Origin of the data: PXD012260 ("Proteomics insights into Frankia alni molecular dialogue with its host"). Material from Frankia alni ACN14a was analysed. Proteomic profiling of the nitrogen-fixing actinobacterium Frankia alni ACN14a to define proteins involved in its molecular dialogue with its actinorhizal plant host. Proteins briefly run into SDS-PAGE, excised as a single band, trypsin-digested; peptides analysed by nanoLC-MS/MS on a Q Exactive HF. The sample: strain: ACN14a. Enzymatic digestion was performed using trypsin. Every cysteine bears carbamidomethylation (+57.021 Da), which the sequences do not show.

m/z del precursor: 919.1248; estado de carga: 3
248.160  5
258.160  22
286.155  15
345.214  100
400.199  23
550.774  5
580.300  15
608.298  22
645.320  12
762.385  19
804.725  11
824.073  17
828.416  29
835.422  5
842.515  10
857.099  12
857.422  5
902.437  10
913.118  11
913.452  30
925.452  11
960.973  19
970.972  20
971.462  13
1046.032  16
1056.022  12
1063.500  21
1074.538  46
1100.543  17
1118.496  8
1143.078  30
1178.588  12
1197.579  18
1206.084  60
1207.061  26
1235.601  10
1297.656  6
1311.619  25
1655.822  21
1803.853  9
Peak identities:
ion	m/z
y2	248.160
a2	258.160
b2	286.155
y3	345.214
b3	400.199
b11^2	550.774
a5	580.300
b5	608.298
y6	645.320
y24^3	824.073
y15^2	828.416
b8	835.422
y25^3	857.099
p-H2O^3	913.118
p-NH3^3	913.452
y17^2	925.452
y18^2	960.973
y20^2	1046.032
b20^2	1056.022
y21^2	1074.538
b11	1100.543
y10	1118.496
y22^2	1143.078
y23^2	1178.588
b12	1197.579
b23^2	1206.084
y24^2	1235.601
y15	1655.822
Likeliest peptide: WVNAHGGIAGHPVEVISRDDQGDPTK
P(correct): 99%
Other contenders: none in contention
Calculated monoisotopic mass: 2754.3474 Da
Precursor error: +1.9 ppm
Bonds covered: 14 of 25
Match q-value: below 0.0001
Protein match: Branched-chain amino acid transport system substrate-binding protein (FRAAL3391, Q0RKC3)
Position in protein: 81-106
Observed mass: 2754.353 Da
Residues whose order the peaks leave open: G7-I8, G10-H11, V13-I16, S17-D20, Q21-D23, T25-K26